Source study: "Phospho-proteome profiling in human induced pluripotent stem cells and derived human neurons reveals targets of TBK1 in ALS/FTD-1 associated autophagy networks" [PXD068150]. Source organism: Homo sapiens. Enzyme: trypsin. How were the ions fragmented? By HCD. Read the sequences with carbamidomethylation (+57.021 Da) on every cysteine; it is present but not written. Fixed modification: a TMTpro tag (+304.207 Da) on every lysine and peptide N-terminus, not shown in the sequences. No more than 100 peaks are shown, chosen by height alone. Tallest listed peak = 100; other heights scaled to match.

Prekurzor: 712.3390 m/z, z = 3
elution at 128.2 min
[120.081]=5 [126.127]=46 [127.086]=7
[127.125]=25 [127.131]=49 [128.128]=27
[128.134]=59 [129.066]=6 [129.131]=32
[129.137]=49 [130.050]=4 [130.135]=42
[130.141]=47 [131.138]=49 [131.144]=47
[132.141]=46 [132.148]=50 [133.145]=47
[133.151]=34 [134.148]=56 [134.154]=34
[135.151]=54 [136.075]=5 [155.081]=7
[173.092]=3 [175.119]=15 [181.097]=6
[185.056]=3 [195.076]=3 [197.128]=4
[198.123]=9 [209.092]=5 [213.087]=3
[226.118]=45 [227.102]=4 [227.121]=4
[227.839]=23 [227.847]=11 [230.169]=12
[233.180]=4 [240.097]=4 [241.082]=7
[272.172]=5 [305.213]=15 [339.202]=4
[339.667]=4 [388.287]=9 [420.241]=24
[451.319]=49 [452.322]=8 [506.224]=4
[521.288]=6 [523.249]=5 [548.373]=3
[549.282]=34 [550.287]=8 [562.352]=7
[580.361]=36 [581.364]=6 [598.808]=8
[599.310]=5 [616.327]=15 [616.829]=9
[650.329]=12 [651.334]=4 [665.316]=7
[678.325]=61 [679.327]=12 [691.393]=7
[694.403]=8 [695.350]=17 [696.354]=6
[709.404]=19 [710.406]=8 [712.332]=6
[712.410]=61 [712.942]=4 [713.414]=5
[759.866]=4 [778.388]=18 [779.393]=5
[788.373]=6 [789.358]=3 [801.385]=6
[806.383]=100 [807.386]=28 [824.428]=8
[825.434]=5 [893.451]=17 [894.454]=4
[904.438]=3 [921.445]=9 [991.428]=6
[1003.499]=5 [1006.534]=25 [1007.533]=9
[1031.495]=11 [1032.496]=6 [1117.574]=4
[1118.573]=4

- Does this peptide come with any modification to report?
  Reportable modification: yes; phosphorylation on S8.

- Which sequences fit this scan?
  DEEQPQLS(ph)DEEK
Confidence in the match: 99%

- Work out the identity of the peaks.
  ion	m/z
reporter	126.127
reporter	127.125
reporter	127.131
reporter	128.128
reporter	128.134
reporter	129.131
reporter	129.137
reporter	130.135
reporter	130.141
reporter	131.138
reporter	131.144
reporter	132.141
reporter	132.148
reporter	133.145
reporter	133.151
reporter	134.148
reporter	134.154
reporter	135.151
QP-CO internal	198.123
QP internal	226.118
QP internal+i	227.121
tag ion	305.213
PQL internal	339.202
b(1)	420.241
y(1)	451.319
y(1)+i	452.322
a(2)	521.288
b(2)	549.282
b(2)+i	550.287
y(2)-H2O	562.352
y(2)	580.361
y(2)+i	581.364
y(8)-H3PO4^2	616.327
y(8)-H3PO4^2+i	616.829
a(3)	650.329
a(3)+i	651.334
y(8)^2	665.316
b(3)	678.325
b(3)+i	679.327
y(3)-H2O	691.393
y(3)	709.404
y(3)+i	710.406
a(4)	778.388
a(4)+i	779.393
b(4)-H2O	788.373
b(4)-NH3	789.358
b(4)	806.383
b(4)+i	807.386
y(4)	824.428
y(4)+i	825.434
y(5)-H3PO4	893.451
y(5)-H3PO4+i	894.454
y(5)	991.428
a(6)	1003.499
y(6)-H3PO4	1006.534
y(6)-H3PO4+i	1007.533
b(6)	1031.495
b(6)+i	1032.496

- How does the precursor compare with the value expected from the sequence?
  Calculation gives m/z 712.3394, hence an error of -0.6 ppm.

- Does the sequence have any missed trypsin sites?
  No.